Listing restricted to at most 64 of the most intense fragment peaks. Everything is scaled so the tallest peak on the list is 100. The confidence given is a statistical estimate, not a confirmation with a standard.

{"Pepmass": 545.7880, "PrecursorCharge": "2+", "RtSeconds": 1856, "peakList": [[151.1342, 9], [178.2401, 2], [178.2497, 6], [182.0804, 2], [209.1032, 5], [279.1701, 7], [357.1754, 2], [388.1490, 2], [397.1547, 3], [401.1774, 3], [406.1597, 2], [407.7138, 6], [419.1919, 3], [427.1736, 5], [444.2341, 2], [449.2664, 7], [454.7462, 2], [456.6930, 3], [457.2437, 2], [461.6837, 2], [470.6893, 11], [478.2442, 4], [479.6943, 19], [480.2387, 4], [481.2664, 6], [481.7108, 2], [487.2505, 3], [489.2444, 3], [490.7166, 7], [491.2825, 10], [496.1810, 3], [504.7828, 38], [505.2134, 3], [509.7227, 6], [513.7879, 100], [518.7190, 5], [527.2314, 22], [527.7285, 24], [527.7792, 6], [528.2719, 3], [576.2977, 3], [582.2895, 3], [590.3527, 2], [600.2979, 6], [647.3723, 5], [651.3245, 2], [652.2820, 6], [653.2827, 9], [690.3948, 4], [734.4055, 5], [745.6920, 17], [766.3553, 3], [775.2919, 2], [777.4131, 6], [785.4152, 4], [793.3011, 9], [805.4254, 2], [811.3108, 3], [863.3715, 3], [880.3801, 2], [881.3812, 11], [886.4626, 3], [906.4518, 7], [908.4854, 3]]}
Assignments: 491.2825 y5 | 590.3527 y6 +V | 647.3723 y7 +G | 734.4055 y8 +S | 906.4518 y10 +GD | 357.1754 b4 | 600.2979 b7 +SGV | 785.4152 b9 +GK | 886.4626 b10 +T | 487.2505 b11^2 +S | 582.2895 b7-H2O | 478.2442 b11-H2O^2
Suggested sequence: ALGDSGVGKTSV [90%]
PTMs: none
Chemical formula: C45H79N13O18
Theoretical neutral mass: 1089.5666 Da
Error: -4.7 ppm
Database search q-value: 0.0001
Protein: Ras-related protein Rab-27A (RAB27A, P51159)
Species: Homo sapiens

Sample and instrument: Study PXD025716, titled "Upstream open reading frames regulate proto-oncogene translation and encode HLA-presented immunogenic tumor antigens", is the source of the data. The analysed material came from Homo sapiens. Experimental condition: material: CD34-enriched hematopoietic progenitor cells from mobilized blood; clinical group: benign (no hematological malignancy); extract: HLA class I peptides (W6/32 immunoaffinity); method: nano-LC-MS/MS, Orbitrap Fusion Lumos, CID, positive. Which protease was used? None; the peptides were measured undigested. Fragmentation type: CID.